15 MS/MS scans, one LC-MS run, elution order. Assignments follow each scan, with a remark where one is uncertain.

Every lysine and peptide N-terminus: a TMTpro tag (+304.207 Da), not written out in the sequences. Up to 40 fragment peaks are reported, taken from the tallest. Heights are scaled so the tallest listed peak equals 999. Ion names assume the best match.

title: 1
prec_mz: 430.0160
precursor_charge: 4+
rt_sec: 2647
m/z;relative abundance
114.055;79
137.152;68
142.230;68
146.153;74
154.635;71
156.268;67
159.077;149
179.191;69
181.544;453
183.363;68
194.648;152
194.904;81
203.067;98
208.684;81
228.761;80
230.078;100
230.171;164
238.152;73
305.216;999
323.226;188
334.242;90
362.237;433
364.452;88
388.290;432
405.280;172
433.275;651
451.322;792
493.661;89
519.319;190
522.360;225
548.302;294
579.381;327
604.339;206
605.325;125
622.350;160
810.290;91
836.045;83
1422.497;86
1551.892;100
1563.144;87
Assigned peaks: 451.322 y1 +K, 522.360 y2 +A, 579.381 y3 +G, 362.237 b1 +G, 433.275 b2 +A, 548.302 b3 +D, 605.325 b4 +G, 519.319 b5^2+ +K, 334.242 a1, 405.280 a2, 159.077 TG internal, 305.216 whole tag
Candidate sequences:
1. GADGKTGAK: firm, 99%

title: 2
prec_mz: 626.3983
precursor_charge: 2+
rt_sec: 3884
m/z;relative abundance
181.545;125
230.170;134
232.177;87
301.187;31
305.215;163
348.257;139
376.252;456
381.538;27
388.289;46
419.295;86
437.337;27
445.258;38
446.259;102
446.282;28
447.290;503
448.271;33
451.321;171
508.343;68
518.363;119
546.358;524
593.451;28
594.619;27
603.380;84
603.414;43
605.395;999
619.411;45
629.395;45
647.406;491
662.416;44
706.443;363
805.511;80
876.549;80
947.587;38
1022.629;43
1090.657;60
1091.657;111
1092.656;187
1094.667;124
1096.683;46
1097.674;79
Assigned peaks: 451.321 y1 +K, 508.343 y2 +G, 605.395 y3 +P, 706.443 y4 +T, 805.511 y5 +V, 876.549 y6 +A, 376.252 b1 +A, 447.290 b2 +A, 546.358 b3 +V, 647.406 b4 +T, 629.395 b4-18, 348.257 a1, 419.295 a2, 518.363 a3, 619.411 a4, 305.215 whole tag
Candidate sequences:
1. AAVTPGK: good, 95%

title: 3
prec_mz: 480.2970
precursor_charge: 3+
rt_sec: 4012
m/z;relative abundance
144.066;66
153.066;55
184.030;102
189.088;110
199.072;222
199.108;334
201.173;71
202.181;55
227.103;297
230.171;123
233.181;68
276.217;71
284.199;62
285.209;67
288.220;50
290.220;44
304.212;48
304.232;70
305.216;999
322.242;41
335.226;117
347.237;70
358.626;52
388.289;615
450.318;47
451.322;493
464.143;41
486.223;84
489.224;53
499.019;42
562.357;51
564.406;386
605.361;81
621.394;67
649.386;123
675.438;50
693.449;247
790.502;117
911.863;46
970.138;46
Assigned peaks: 451.322 y1 +K, 564.406 y2 +I, 693.449 y3 +E, 790.502 y4 +P, 562.357 b3 +ISG, 649.386 b4 +S, 675.438 y3-18, 621.394 a4, 305.216 whole tag
Candidate sequences:
1. ISGSPEIK: firm, 99%

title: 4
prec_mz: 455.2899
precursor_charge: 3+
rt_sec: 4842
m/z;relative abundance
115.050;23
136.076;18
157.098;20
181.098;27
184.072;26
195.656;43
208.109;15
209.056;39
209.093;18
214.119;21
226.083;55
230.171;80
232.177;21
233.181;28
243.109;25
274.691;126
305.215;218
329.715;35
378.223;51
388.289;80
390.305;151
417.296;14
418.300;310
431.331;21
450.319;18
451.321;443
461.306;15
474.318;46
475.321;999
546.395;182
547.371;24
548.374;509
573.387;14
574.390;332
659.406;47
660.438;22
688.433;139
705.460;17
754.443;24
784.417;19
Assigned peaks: 451.321 y1 +K, 548.374 y2 +P, 274.691 y2^2+, 418.300 b1 +I, 475.321 b2 +G, 574.390 b3 +V, 688.433 b4 +N, 659.406 y3-17, 390.305 a1, 546.395 a3, 660.438 a4, 157.098 GV internal, 214.119 VN internal, 243.109 NQ internal, 305.215 whole tag
Candidate sequences:
1. IGVNQPK: firm, 99%

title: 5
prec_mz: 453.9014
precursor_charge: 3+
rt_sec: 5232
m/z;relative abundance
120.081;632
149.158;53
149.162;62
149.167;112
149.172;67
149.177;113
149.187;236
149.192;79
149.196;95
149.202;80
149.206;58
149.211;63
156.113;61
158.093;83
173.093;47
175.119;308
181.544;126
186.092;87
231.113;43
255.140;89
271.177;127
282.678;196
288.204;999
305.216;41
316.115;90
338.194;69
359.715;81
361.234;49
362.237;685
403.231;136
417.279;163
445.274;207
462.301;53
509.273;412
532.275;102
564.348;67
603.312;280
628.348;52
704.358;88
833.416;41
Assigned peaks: 175.119 y1 +R, 288.204 y2 +L, 403.231 y3 +D, 532.275 y4 +E, 603.312 y5 +A, 704.358 y6 +T, 362.237 b1 +G, 509.273 b2 +M(+15.99), 158.093 y1-17, 271.177 y2-17, 833.416 y7-18, 445.274 b2-64, 628.348 a3, 173.093 TA internal, 316.115 AED internal, 120.081 imm F, 305.216 whole tag
Candidate sequences:
1. GM(+15.99)FTAEDLR: firm, 99%

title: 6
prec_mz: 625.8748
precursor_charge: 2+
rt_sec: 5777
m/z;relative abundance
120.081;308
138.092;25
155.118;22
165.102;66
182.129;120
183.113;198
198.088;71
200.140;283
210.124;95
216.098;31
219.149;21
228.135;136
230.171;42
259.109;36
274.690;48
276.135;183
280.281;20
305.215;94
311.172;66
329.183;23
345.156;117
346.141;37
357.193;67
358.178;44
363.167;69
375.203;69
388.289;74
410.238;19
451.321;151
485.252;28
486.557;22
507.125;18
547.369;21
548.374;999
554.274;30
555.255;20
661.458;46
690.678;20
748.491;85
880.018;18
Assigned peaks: -
Candidate sequences: unknown

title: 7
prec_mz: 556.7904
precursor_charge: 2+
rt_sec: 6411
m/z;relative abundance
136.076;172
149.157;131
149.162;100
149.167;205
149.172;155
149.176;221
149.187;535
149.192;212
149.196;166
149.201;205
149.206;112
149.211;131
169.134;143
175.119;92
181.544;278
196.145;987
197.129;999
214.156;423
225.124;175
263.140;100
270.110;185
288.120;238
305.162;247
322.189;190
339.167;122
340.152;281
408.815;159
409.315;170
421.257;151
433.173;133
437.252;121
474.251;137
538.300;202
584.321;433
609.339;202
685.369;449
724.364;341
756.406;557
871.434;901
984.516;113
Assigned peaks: -
Candidate sequences: not identified

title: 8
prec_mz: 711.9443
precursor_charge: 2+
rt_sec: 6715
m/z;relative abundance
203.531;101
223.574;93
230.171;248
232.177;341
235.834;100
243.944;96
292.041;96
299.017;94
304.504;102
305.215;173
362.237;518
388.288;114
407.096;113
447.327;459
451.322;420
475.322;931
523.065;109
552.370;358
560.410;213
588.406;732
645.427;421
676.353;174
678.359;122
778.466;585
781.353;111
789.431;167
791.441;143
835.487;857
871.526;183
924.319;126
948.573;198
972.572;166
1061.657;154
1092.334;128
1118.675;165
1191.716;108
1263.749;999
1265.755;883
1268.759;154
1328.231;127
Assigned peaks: 451.322 y1 +K, 552.370 y2 +T, 778.466 y4 +PE, 835.487 y5 +G, 948.573 y6 +L, 1061.657 y7 +L, 362.237 b1 +G, 475.322 b2 +L, 588.406 b3 +L, 645.427 b4 +G, 871.526 b6 +PE, 972.572 b7 +T, 447.327 a2, 560.410 a3, 305.215 whole tag
Candidate sequences:
1. GLLGPETK: firm, 99%

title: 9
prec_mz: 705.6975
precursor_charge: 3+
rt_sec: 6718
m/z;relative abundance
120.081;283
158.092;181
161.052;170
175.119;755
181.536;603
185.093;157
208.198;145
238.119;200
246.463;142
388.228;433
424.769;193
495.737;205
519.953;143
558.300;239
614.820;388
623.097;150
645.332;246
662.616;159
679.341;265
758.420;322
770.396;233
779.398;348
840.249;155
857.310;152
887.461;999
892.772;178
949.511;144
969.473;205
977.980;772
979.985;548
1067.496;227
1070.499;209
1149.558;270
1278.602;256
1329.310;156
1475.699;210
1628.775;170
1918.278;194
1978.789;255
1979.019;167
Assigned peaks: 175.119 y1 +R, 558.300 y5, 645.332 y6 +S, 758.420 y7 +L, 887.461 y8 +E, 1149.558 y10 +FD, 1278.602 y11 +E, 614.820 b8^2+, 679.341 b9^2+ +E, 779.398 b11^2+ +LS, 158.092 y1-17, 949.511 b6-17, 770.396 b11-18^2+, 185.093 SP internal, 120.081 imm F
Candidate sequences:
1. AFTGREFDELSPSAQR: good, 90%

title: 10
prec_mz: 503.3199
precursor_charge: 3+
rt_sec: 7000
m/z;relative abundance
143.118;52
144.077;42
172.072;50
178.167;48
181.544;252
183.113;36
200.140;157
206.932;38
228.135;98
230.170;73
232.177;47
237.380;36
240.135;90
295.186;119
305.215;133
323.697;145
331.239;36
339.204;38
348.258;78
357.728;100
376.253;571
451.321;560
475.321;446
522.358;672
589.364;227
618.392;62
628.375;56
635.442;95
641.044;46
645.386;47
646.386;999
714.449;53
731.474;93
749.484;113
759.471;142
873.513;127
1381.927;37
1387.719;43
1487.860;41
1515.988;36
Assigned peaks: 451.321 y1 +K, 522.358 y2 +A, 635.442 y3 +L, 749.484 y4 +N, 376.253 b1 +A, 475.321 b2 +V, 589.364 b3 +N, 646.386 b4 +G, 759.471 b5 +I, 873.513 b6 +N, 731.474 y4-18, 628.375 b4-18, 348.258 a1, 618.392 a4, 144.077 NG-28 internal, 172.072 NG internal, 200.140 IN-28 internal, 228.135 IN internal, 305.215 whole tag
Candidate sequences:
1. AVNGINLAK: firm, 99%

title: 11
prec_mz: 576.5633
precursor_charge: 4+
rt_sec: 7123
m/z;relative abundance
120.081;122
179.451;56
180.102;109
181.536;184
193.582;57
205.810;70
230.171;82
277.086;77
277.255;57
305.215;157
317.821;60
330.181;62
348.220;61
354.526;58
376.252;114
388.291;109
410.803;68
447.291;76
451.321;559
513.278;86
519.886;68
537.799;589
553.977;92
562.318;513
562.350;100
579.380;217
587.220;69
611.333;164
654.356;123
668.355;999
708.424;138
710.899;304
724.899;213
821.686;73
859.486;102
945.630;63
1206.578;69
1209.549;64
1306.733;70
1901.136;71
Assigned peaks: 451.321 y1 +K, 579.380 y2 +Q, 708.424 y3 +E, 376.252 b1 +A, 447.291 b2 +A, 562.318 b3 +D, 537.799 b7^2+, 611.333 b8^2+ +F, 668.355 b9^2+ +N, 724.899 b10^2+ +L, 562.350 y2-17, 277.086 M(+15.99)E internal, 513.278 DLRQ internal, 120.081 imm F, 305.215 whole tag
Candidate sequences:
1. AADLRQDFNLM(+15.99)EQK: firm, 99%

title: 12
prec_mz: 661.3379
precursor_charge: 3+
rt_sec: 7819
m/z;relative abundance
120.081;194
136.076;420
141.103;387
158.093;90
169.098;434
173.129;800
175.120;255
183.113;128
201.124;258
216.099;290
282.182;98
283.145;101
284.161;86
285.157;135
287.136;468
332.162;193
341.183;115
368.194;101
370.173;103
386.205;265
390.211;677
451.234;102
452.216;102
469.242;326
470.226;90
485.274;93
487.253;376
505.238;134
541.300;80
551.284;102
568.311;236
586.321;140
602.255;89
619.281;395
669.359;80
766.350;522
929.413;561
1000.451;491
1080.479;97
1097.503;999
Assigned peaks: -
Candidate sequences: no confident match

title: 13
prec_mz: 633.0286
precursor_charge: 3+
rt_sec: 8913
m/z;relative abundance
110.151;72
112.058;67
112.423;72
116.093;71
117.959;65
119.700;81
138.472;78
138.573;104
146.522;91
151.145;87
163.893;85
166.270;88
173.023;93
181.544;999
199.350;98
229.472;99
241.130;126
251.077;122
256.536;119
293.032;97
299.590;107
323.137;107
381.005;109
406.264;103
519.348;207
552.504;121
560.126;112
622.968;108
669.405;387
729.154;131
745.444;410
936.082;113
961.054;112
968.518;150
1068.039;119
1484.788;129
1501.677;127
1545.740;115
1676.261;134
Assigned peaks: 669.405 y6, 968.518 y9 +PSD, 406.264 b1 +T, 519.348 b2 +L, 745.444 b4 +PE
Candidate sequences:
1. TLPEIAPSDPVQIGR: good, 90%

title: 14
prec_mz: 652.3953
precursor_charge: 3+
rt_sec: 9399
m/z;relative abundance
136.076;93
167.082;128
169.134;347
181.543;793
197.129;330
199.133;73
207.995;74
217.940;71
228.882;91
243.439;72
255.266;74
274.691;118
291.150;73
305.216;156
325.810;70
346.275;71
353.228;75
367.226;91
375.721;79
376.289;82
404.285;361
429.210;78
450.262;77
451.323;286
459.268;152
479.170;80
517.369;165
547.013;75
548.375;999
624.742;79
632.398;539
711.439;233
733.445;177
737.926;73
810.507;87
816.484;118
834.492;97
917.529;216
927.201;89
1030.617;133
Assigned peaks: 451.323 y1 +K, 548.375 y2 +P, 274.691 y2^2+, 711.439 y3 +Y, 810.507 y4 +V, 404.285 b1 +V, 517.369 b2 +I, 632.398 b3 +D, 733.445 b4 +T, 834.492 b5 +T, 816.484 b5-18, 917.529 b6-18, 1030.617 b7-18, 376.289 a1, 169.134 PV-28 internal, 197.129 PV internal, 136.076 imm Y, 305.216 whole tag
Candidate sequences:
1. VIDTTTLPVYPK: firm, 99%

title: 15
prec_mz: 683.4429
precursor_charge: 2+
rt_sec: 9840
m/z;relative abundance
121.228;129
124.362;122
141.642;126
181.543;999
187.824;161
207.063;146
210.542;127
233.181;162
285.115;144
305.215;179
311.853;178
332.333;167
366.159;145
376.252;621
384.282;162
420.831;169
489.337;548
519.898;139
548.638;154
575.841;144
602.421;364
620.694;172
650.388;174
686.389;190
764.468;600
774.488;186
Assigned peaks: -
Candidate sequences: unassigned

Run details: organism=Mus musculus. Experimental condition: strain: Ts65Dn x B6C3F1 offspring; material: cerebral cortex synaptic fraction; extract: Triton-insoluble synaptic fraction. Digested with trypsin. MS used: Orbitrap Fusion.